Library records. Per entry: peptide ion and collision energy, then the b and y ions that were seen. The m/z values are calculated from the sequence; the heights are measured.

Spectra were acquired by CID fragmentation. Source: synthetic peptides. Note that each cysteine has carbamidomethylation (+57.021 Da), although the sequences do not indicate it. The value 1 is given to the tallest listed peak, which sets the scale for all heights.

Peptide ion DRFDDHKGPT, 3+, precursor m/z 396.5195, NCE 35
120.066|0.03 y1; 201.621|0.01 y4^2+; 210.106|0.01 b3^2+; 217.118|0.05 y2; 267.619|0.01 b4^2+; 270.150|0.52 y5^2+;
272.135|0.06 b2; 274.140|0.04 y3; 327.664|0.96 y6^2+; 402.235|0.17 y4; 419.204|0.10 b3; 457.709|0.12 b7^2+;
458.712|0.03 y8^2+; 486.220|0.21 b8^2+; 534.231|1.00 b4; 539.294|0.06 y5; 649.258|0.24 b5; 654.321|0.04 y6;
769.348|0.01 y7; 786.317|0.02 b6; 914.411|0.01 b7; 916.416|0.01 y8; 971.433|0.01 b8

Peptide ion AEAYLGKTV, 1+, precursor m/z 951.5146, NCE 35
272.124|0.02 b3; 347.229|0.04 y3; 404.250|0.13 y4; 435.187|0.09 b4; 517.334|0.11 y5; 548.271|0.26 b5;
605.293|0.23 b6; 680.398|0.11 y6; 733.388|0.36 b7; 751.435|0.28 y7; 834.436|1.00 b8; 880.477|0.01 y8

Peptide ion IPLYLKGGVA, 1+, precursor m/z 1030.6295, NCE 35
303.166|0.01 y4; 324.228|0.01 b3; 431.261|0.06 y5; 487.292|0.16 b4; 544.345|0.04 y6; 600.376|0.13 b5;
707.409|0.07 y7; 728.471|0.24 b6; 785.492|0.12 b7; 820.493|0.03 y8; 842.513|0.15 b8; 917.545|0.03 y9;
941.582|1.00 b9

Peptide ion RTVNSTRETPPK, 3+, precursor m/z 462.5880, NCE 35
147.113|0.01 y1; 171.113|0.01 y3^2+; 236.137|0.01 b4^2+; 244.166|0.03 y2; 258.156|0.01 b2; 279.653|0.01 b5^2+;
286.158|0.01 y5^2+; 330.177|0.01 b6^2+; 341.218|0.08 y3; 357.224|0.02 b3; 364.208|0.01 y6^2+; 408.228|0.04 b7^2+;
414.732|0.01 y7^2+; 442.266|0.05 y4; 458.248|0.01 y8^2+; 471.267|0.01 b4; 472.749|0.08 b8^2+; 515.270|0.02 y9^2+;
523.273|1.00 b9^2+; 558.299|0.01 b5; 564.804|0.01 y10^2+; 571.309|0.01 y5; 571.799|0.04 b10^2+; 615.328|0.02 y11^2+;
620.326|0.02 b11^2+; 659.347|0.01 b6; 727.410|0.01 y6; 828.457|0.01 y7; 915.489|0.01 y8; 944.491|0.01 b8;
1029.532|0.01 y9; 1128.601|0.01 y10; 1229.648|0.01 y11

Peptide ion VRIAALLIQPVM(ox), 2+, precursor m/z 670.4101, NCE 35
256.177|0.01 b2; 265.122|0.05 y2; 362.174|0.56 y3; 369.255|0.01 b7^2+; 369.261|0.01 b3; 425.797|0.01 b8^2+;
440.298|0.02 b4; 490.233|0.34 y4; 511.335|0.04 b5; 538.353|0.03 b10^2+; 587.887|0.04 b11^2+; 603.317|0.09 y5;
620.876|0.01 y11^2+; 624.419|0.23 b6; 716.401|0.18 y6; 737.503|0.16 b7; 829.485|0.04 y7; 850.587|0.60 b8;
900.522|0.02 y8; 971.559|0.01 y9; 978.646|1.00 b9; 1075.699|0.01 b10; 1084.643|0.01 y10; 1174.767|0.12 b11

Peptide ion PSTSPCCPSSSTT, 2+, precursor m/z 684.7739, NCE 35
221.113|0.01 y2; 286.140|0.01 b3; 308.145|0.01 y3; 373.172|0.16 b4; 395.177|0.02 y4; 470.225|0.01 b5;
482.209|0.01 y5; 579.262|1.00 y6; 630.255|0.23 b6; 739.293|0.22 y7; 790.286|0.93 b7; 887.339|0.02 b8;
899.323|0.01 y8; 974.371|0.08 b9; 996.376|0.40 y9; 1061.403|0.07 b10; 1083.408|0.04 y10; 1148.435|0.05 b11;
1249.482|0.02 b12

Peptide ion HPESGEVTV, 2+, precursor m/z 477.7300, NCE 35
219.134|0.27 y2; 226.100|0.01 b4^2+; 235.119|0.01 b2; 318.202|0.04 y3; 319.132|0.01 b6^2+; 364.162|0.01 b3;
368.667|0.03 b7^2+; 419.190|1.00 b8^2+; 447.245|0.01 y4; 451.194|0.01 b4; 504.266|0.01 y5; 508.215|0.01 b5;
591.298|0.01 y6; 637.258|0.08 b6; 720.341|0.01 y7; 736.326|0.48 b7; 817.394|0.01 y8; 837.374|0.29 b8

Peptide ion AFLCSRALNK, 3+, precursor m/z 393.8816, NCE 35
131.081|0.01 y2^2+; 147.113|0.01 y1; 219.113|0.20 b2; 223.142|0.01 y4^2+; 261.156|0.01 y2; 301.193|0.01 y5^2+;
332.197|0.02 b3; 344.709|0.02 y6^2+; 368.184|0.02 b6^2+; 374.240|0.01 y3; 424.724|0.10 y7^2+; 445.277|0.01 y4;
460.245|0.01 b8^2+; 481.266|1.00 y8^2+; 492.228|0.01 b4; 517.266|0.01 b9^2+; 554.800|0.11 y9^2+; 579.260|0.01 b5;
601.378|0.01 y5; 688.410|0.01 y6; 735.361|0.01 b6; 806.398|0.01 b7; 848.441|0.01 y7; 919.482|0.01 b8

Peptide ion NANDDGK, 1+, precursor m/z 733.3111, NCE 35
300.130|0.02 b3; 319.161|0.46 y3; 415.157|0.12 b4; 434.188|0.30 y4; 530.184|1.00 b5; 548.231|0.61 y5;
587.206|0.55 b6; 619.268|0.29 y6